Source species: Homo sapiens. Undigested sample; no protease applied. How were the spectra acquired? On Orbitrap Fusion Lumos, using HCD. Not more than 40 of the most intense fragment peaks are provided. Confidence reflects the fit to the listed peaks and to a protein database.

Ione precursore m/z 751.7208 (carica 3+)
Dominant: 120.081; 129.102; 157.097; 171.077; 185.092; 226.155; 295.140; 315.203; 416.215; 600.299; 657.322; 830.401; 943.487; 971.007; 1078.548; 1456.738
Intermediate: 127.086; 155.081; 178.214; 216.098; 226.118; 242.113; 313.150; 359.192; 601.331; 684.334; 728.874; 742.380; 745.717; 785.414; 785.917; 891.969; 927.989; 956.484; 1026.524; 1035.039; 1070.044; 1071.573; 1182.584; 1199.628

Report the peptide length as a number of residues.
22 residues.

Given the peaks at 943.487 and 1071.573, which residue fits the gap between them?
For a gap of 128.086, the match is lysine (K), with residue mass 128.095.

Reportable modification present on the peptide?
No modification to report.

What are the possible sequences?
{"PSQSANVLGEAQKLNDSQAPKA": "99%"}

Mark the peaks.
a2 157.097
b2 185.092
int(SQ) 216.098
int(PK) 226.155
b3-H2O 295.140
b3 313.150
y3 315.203
y6 601.331
b7 684.334
y14 2+ 728.874
parent-H2O 3+ 745.717
y15 2+ 785.414
y15 2+ 13C 785.917
y8 830.401
y17 2+ 891.969
y9 943.487
y19 2+ 971.007
y20-NH3 2+ 1026.524
y20 2+ 1035.039
y21-NH3 2+ 1070.044
y10 1071.573
y21 2+ 1078.548
b12 1182.584
y11 1199.628
y14 1456.738

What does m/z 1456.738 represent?
The m/z 1456.738 peak is y14, meaning the last 14 residues (GEAQKLNDSQAPKA), charge 1+.

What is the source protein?
Immunoglobulin G-binding protein A (spa, P38507, Staphylococcus aureus), residues 72 to 93.

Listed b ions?
b2, b3, b7 and b12.